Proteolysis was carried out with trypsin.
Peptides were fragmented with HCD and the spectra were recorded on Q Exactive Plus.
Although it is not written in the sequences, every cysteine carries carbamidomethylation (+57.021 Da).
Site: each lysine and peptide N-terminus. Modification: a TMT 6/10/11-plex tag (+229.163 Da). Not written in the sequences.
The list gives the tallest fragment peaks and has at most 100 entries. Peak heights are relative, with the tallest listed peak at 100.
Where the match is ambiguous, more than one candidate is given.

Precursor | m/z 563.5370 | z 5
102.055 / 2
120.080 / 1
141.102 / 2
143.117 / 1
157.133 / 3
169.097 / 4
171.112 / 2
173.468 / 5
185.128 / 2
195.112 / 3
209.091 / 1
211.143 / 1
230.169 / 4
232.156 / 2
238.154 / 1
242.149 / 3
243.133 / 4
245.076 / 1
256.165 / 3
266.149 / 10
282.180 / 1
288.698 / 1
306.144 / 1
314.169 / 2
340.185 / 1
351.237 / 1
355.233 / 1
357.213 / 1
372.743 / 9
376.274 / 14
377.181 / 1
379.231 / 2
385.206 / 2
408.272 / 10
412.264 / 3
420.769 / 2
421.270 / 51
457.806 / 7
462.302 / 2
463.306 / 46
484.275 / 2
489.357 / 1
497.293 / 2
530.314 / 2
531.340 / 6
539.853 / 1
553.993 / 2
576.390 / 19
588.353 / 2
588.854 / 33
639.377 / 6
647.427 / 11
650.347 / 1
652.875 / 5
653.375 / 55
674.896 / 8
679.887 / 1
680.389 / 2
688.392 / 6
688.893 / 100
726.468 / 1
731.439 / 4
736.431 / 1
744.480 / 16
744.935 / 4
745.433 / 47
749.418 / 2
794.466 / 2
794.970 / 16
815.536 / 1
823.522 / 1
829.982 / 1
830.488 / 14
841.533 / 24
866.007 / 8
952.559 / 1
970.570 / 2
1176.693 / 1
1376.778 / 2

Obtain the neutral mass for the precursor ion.
2812.649 Da, where the mass equals 5 times (m/z − 1.00728).

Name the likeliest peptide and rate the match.
LKDVFDEAIVAALEPPALSK
Confidence: 0.99
Close rivals: none

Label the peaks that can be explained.
imm. E 102.055; imm. F 120.080; internal PA-CO 141.102; internal VA-CO 143.117; internal AI-CO 157.133; internal PA 169.097; internal VA 171.112; internal AI 185.128; internal PP 195.112; intact tag 230.169; y2(2+) 232.156; internal VAA 242.149; internal LE 243.133; internal DE 245.076; internal AAL 256.165; internal PPA 266.149; internal PAL 282.180; y3(2+) 288.698; internal EAI 314.169; internal LEP 340.185; internal AIVA 355.233; y5(2+) 372.743; y1 376.274; internal PPAL 379.231; internal AALE 385.206; b3(2+) 408.272; y6-H2O(2+) 412.264; y6(2+) 421.270; b4(2+) 457.806; y2 463.306; b5(2+) 531.340; y3 576.390; b6(2+) 588.854; y4 647.427; b7(2+) 653.375; b8-H2O(2+) 679.887; b8-H2O(2+) isotope 680.389; b8(2+) 688.893; y5-H2O 726.468; b9-H2O(2+) 736.431; y5 744.480; b9(2+) 745.433; b10(2+) 794.970; b3 815.536; y6-H2O 823.522; b11(2+) 830.488; y6 841.533; b12(2+) 866.007; y7-H2O 952.559; y7 970.570; b6 1176.693; b8 1376.778

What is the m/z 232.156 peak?
For m/z 232.156, the assignment is y2(2+): the last 2 residues (SK), charge 2+.

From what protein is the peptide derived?
Cell division control protein 42-like protein (CTHT_0069960, G0SHG7, Chaetomium thermophilum), residues 302 to 321.

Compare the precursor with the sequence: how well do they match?
The mass error is -2.6 ppm, as the calculated m/z is 563.5385.

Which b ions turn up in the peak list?
b3, b4, b5, b6, b7, b8, b9, b10, b11 and b12.